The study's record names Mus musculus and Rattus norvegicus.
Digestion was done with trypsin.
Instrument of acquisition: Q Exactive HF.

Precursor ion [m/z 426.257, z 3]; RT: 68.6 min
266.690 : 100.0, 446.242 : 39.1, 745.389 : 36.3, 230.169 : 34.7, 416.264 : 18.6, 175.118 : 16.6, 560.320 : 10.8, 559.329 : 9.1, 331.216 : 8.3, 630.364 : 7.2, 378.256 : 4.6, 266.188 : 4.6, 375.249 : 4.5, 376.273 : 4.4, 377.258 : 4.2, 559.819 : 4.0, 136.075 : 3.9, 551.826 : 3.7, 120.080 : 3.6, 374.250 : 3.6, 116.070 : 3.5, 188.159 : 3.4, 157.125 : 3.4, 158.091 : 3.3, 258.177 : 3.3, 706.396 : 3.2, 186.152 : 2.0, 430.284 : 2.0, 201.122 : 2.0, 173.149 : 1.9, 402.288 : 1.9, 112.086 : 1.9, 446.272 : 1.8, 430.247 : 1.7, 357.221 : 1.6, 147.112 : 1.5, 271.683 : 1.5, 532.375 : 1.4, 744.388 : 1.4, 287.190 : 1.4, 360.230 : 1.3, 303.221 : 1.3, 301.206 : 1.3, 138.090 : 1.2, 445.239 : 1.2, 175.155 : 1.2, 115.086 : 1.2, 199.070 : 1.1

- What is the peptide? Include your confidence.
  [TMT6plex]-TDLADK[TMT6plex]R, 99%

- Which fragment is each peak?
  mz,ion
175.12,y1
532.38,y2
266.69,y2++
416.26,y5++
331.22,b1
446.24,b2
559.33,b3
630.36,b4
745.39,b5
551.83,b6++
158.09,y1-NH3
258.18,y2-NH3++
303.22,a1
112.09,imm R-NH3
230.17,whole tag

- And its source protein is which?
  Ras-related protein Rab-6A (Rab6a, P35279, Mus musculus), residues 128 to 134; it is shared, with other genes numbering 4.

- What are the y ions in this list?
  y1, y2 and y5.

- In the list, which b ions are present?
  b1, b2, b3, b4, b5 and b6.